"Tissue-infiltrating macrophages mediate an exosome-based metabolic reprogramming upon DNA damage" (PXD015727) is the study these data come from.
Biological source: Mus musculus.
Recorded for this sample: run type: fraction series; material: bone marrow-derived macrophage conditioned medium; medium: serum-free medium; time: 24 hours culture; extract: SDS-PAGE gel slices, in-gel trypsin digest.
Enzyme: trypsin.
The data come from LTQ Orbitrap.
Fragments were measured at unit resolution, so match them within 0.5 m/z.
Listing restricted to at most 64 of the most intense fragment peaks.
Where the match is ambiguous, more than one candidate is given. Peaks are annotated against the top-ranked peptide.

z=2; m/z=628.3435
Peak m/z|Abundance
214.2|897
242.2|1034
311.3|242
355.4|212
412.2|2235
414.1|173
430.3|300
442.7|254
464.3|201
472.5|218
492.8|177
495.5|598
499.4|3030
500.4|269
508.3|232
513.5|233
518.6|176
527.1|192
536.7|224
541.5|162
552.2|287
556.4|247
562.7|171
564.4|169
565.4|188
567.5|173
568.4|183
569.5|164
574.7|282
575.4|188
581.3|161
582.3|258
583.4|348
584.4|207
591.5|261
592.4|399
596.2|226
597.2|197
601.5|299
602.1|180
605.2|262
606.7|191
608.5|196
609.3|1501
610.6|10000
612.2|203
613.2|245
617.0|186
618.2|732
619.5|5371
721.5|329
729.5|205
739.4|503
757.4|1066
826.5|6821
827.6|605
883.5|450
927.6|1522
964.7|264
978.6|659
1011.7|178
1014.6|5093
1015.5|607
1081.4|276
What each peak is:
214.2,a(2)
242.2,b(2)
311.3,b(3)-H2O
412.2,b(4)-H2O
430.3,b(4)
464.3,y(8)^2
499.4,y(4)
500.4,y(4) iso1
619.5,prec-H2O^2
739.4,b(7)-H2O
757.4,b(7)
826.5,y(7)
827.6,y(7) iso1
927.6,y(8)
1014.6,y(9)
1015.5,y(9) iso1
Best candidate: [Carbamidomethyl]-ALSTPTEPVQR, 65%